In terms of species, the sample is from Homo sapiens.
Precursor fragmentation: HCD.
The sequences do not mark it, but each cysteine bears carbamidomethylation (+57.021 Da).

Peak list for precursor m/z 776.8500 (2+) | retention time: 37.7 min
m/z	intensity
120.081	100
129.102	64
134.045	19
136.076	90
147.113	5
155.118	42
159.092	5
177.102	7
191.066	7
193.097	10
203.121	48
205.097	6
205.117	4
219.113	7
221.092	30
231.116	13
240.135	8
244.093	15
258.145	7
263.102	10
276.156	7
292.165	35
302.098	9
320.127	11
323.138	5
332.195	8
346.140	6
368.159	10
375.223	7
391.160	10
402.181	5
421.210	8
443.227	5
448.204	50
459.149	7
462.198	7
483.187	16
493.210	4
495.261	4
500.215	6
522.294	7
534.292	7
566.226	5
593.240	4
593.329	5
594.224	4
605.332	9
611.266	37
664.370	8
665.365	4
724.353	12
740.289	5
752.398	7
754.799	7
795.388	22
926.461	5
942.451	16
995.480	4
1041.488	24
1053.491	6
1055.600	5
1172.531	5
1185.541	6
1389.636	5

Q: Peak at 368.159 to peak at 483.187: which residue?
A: Here the gap is 115.028, a match for aspartate (D) with its residue mass of 115.027.

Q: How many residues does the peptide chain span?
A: Residue count: 13.

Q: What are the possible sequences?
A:
  YGFDQFALYKEGD (confidence 0.99)

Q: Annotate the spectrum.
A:
y1	134.045
y2	191.066
y4	448.204
y5	611.266
y6	724.353
y7	795.388
y10	1185.541
y12	1389.636
b2	221.092
b3	368.159
b4	483.187
y3-H2O	302.098
y9-NH3	1053.491
b5-H2O	593.240
b5-NH3	594.224
a2	193.097
int. GF-CO	177.102
int. GF	205.097
int. FA	219.113
int. KE-H2O	240.135
int. DQ	244.093
int. KE	258.145
int. FD	263.102
int. YK	292.165
int. GFD	320.127
int. FAL	332.195
int. FDQ	391.160
int. YKE	421.210
int. DQFA	462.198
int. FALY	495.261
int. LYKE	534.292
F immonium	120.081
Y immonium	136.076